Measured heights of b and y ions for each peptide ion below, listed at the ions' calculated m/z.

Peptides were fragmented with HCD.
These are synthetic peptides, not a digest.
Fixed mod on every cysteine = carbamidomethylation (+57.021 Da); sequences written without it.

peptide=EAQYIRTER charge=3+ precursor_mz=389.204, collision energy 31
175.119 228 y1
281.159 266 y4(2+)
304.162 38 y2
337.701 443 y5(2+)
405.209 152 y3
419.233 999 y6(2+)
483.262 443 y7(2+)
518.780 152 y8(2+)

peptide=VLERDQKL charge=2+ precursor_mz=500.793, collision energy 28
132.102 150 y1
213.160 270 b2
260.197 210 y2
388.255 210 y3
394.717 100 y6(2+)
435.246 490 b7(2+)
451.259 280 y7(2+)
613.330 999 b5
659.383 80 y5
741.389 539 b6
788.426 639 y6
869.484 140 b7
901.510 210 y7

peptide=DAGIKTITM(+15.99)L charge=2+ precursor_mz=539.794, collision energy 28
132.102 585 y1
187.071 999 b2
244.093 828 b3
279.137 985 y2
357.177 414 b4
380.185 542 y3
400.729 71 b8(2+)
474.247 285 b9(2+)
485.272 114 b5
493.269 43 y4
586.320 271 b6
594.317 71 y5
699.404 457 b7
722.412 928 y6
800.451 757 b8
835.496 128 y7
892.517 785 y8
947.487 542 b9

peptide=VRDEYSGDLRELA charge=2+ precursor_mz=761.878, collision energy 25
203.139 10 y2
256.177 50 b2
371.204 90 b3
488.283 10 y4
500.246 80 b4
596.291 70 b10(2+)
601.367 999 y5
660.813 100 b11(2+)
663.310 20 b5
717.355 160 b12(2+)
773.415 20 y7
860.447 20 y8
922.390 769 b8
1023.511 60 y9
1152.553 30 y10
1267.580 40 y11

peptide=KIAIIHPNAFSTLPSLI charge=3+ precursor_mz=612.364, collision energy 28
132.102 210 y1
242.186 30 b2
245.186 220 y2
332.218 30 y3
426.307 20 b4
429.271 500 y4
479.795 40 b9(2+)
539.392 40 b5
553.329 130 b10(2+)
596.846 100 b11(2+)
647.369 579 b12(2+)
676.450 130 b6
703.911 999 b13(2+)
752.438 40 b14(2+)
795.954 190 b15(2+)
852.496 70 b16(2+)
958.583 20 b9
1105.652 40 b10
1293.731 40 b12
1406.815 40 b13

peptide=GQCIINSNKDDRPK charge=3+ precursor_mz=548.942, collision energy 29
186.087 195 b2
244.166 23 y2
346.118 80 b3
400.267 46 y3
480.249 92 y8(2+)
515.294 69 y4
537.270 310 y9(2+)
593.812 368 y10(2+)
630.321 57 y5
650.354 310 y11(2+)
730.370 999 y12(2+)
758.416 23 y6
872.458 23 y7
959.490 34 y8
1073.533 57 y9
1186.617 46 y10

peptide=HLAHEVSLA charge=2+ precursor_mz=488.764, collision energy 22
203.139 200 y2
251.150 71 b2
290.171 165 y3
294.648 71 b5(2+)
344.182 364 b6(2+)
387.698 999 b7(2+)
389.239 35 y4
444.240 787 b8(2+)
459.246 47 b4
518.282 24 y5
588.289 118 b5
687.357 364 b6
726.378 82 y7
774.389 317 b7
839.462 47 y8
887.473 24 b8

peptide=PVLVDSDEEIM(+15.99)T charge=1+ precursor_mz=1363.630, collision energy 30
197.128 599 b2
267.101 200 y2
310.213 999 b3
380.185 110 y3
409.281 470 b4
524.308 509 b5
611.340 120 b6
726.367 490 b7
855.409 370 b8
984.452 909 b9
1097.536 260 b10